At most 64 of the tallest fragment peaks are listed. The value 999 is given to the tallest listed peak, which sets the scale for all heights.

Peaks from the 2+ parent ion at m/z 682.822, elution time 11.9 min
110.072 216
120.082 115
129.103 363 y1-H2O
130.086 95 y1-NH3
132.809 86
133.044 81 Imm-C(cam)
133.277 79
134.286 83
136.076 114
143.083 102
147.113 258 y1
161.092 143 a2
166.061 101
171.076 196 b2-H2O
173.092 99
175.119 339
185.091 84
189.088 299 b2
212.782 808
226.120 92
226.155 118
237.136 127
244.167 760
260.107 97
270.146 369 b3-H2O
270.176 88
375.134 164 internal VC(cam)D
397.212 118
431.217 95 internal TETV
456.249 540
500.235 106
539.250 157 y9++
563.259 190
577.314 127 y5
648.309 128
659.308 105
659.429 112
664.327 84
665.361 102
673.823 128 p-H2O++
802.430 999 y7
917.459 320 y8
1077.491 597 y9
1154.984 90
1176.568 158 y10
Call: STVC(cam)DPQTETVK
ID confidence: 0.99
Modifications: carbamidomethylation on C4 | Cleavages seen: 6 of 11 | Observed mass: 1363.629 Da

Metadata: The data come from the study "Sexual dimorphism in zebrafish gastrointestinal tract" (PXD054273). The analysed material came from Danio rerio. Recorded for this sample: material: gastrointestinal tract. Proteins were digested with trypsin. Peptides were fragmented with HCD and the spectra were recorded on Q Exactive HF.